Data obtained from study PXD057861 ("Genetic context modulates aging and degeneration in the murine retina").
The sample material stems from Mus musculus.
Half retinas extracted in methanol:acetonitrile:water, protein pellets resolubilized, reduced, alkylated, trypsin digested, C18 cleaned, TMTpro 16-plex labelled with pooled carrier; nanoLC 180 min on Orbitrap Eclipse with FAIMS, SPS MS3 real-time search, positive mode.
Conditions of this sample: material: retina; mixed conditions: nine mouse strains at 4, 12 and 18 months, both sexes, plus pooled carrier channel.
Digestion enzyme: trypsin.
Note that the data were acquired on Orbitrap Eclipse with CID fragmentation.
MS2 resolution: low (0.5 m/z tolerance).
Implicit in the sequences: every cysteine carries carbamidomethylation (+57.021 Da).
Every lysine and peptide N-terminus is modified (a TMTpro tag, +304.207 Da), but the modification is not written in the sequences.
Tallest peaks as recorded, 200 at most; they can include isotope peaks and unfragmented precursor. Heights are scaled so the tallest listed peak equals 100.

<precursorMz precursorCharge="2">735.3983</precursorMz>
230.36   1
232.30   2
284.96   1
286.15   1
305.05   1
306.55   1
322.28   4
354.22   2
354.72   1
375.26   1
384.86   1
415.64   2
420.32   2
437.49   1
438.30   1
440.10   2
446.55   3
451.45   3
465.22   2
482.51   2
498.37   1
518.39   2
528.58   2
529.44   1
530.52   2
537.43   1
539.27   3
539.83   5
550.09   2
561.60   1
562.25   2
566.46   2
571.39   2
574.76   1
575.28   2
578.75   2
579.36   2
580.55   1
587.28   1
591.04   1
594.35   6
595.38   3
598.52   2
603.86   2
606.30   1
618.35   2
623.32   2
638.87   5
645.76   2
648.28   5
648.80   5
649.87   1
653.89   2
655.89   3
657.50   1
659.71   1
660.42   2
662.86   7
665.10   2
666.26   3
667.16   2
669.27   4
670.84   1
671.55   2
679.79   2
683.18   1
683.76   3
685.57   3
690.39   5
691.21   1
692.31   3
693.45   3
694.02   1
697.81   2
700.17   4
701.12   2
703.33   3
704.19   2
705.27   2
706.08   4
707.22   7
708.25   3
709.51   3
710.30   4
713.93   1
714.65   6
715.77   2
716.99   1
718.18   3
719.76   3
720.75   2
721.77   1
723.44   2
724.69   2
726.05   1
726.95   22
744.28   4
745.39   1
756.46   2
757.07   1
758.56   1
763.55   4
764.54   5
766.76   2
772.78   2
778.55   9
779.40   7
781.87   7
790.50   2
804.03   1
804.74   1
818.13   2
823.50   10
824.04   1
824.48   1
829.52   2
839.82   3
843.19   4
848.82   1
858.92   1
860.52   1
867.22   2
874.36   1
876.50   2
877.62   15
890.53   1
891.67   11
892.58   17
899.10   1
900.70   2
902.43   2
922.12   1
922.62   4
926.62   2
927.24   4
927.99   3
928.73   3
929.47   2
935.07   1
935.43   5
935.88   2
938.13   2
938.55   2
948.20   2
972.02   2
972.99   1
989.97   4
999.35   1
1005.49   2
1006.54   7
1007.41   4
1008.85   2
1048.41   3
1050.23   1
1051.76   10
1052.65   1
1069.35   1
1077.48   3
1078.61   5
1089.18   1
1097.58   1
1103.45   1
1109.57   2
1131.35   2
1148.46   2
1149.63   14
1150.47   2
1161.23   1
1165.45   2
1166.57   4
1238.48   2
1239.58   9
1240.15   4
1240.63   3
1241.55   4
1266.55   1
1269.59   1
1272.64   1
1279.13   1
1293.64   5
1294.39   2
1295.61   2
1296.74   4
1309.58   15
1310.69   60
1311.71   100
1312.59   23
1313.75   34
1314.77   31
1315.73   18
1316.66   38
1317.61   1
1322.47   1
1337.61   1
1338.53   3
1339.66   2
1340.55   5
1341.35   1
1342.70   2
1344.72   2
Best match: CELALWAFR - 90%
Precursor mass error: -0.1 ppm | Matched intensity: 5% | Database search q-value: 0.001 | Protein: Kinesin-like protein KIF1A (Kif1a, P33173) | Residues: 704-712 | Taxon: Mus musculus | Measured neutral mass: 1468.782 Da | Termini: one end was not made by the enzyme
Labelled peaks: y2 at 322.28; b2 at 594.35; b2 iso1 at 595.38; y6 at 763.55; b4 at 778.55; b5 at 891.67; b8 at 1295.61